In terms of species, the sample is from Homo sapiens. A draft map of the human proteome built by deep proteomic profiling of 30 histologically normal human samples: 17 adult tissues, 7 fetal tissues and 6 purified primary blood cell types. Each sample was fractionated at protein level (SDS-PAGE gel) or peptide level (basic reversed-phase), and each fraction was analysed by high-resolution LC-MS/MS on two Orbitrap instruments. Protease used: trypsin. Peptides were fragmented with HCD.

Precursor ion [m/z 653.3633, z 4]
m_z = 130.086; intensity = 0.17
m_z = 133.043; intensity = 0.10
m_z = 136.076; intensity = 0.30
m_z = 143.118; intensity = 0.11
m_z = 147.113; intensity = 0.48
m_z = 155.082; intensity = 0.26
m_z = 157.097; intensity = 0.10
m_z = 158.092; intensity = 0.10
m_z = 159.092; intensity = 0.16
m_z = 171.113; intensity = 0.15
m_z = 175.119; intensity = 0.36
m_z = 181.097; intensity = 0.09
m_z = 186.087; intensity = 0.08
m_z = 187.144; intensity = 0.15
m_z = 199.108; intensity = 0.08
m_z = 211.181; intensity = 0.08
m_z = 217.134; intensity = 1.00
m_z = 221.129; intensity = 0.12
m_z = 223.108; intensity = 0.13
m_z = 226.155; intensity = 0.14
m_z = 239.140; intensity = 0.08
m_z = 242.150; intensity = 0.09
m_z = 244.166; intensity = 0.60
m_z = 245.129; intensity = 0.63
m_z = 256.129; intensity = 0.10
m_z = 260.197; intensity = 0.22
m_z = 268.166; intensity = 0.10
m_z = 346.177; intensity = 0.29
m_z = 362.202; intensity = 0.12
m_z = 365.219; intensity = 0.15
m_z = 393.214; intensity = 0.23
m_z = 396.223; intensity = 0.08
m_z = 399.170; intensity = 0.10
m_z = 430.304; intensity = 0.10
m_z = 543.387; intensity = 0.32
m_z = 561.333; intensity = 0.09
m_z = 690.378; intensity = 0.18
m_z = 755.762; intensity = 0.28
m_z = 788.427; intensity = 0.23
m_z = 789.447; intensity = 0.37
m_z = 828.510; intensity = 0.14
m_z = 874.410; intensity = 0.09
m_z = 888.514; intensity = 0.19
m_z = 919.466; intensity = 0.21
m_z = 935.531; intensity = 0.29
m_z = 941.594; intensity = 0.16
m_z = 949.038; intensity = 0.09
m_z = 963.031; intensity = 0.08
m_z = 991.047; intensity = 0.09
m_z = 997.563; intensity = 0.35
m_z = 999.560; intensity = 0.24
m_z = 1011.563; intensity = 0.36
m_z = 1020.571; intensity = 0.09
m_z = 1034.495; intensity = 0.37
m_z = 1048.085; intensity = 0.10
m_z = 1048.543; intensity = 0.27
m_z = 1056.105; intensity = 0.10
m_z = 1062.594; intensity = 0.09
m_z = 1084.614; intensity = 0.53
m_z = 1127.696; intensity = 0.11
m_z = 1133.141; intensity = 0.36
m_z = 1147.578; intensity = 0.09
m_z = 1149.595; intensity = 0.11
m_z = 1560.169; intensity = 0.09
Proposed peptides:
1. PFTPGLQGQ(+0.98)RPTTTSVIFRPLAPK	high
Modified residues: deamidation on Q9
Calculated mass: 2609.4330 Da
Mass error: -3.4 ppm
Source protein: Synaptopodin 2-like protein (SYNPO2L, Q9H987)
Protein's organism: Homo sapiens
Fragment annotation:
y1-17 130.09
int GL-28 143.12
y1 147.11
int PG 155.08
int QG-28 158.09
int GL 171.11
int TP-18 181.10
int QG 186.09
int TP 199.11
a2 217.13
y2-18 226.16
int LQ 242.15
y2 244.17
b2 245.13
int TPG 256.13
int PGL 268.17
b3 346.18
int PGLQ 396.22
y21^3 755.76
y22^3 789.45
y7 828.51
y17^2 935.53
y8 941.59
y18-17^2 991.05
y18^2 999.56
y19^2 1056.11
y20^2 1084.61
y10 1127.70
y21^2 1133.14